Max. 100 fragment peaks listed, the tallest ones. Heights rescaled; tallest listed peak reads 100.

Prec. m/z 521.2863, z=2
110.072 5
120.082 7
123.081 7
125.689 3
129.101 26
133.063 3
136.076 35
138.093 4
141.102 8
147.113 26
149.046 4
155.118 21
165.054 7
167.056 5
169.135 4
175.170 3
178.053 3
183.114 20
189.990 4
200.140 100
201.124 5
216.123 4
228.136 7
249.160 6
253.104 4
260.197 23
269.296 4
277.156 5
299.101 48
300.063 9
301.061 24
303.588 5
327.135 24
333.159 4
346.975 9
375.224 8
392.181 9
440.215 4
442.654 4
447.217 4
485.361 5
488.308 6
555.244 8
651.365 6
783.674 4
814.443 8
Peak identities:
m/z 129.10: y1-H2O
m/z 136.08: Y immonium
m/z 147.11: y1
m/z 200.14: a2
m/z 228.14: b2
m/z 249.16: int. IY-CO
m/z 260.20: y2
m/z 277.16: int. IY
m/z 327.14: int. YY
m/z 375.22: y3
m/z 392.18: int. YID
m/z 440.22: int. IYY
m/z 488.31: y4
m/z 555.24: int. YYID
m/z 651.37: y5
m/z 814.44: y6
Best match: NIYYIDIK (0.99)
Precursor mass error: +3.6 ppm
Protein: Vitamin B12-dependent ribonucleoside-diphosphate reductase (rnr, E7FHX6)
Measured neutral mass: 1040.558 Da

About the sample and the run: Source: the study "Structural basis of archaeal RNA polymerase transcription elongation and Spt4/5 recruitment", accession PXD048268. The material is from Pyrococcus furiosus. Sample details: strain: HisOnly; material: His-tag affinity eluate from cell lysate; genotype: plasmid expressing 6xHis-tag only; treatment: pulldown bait: His-tag only (control); time: 12 hours growth; medium: half-strength SME with yeast extract, peptone, pyruvate; setting: 95 °C, anaerobic. Cleaved with trypsin. What were the spectra measured on? Q Exactive HF.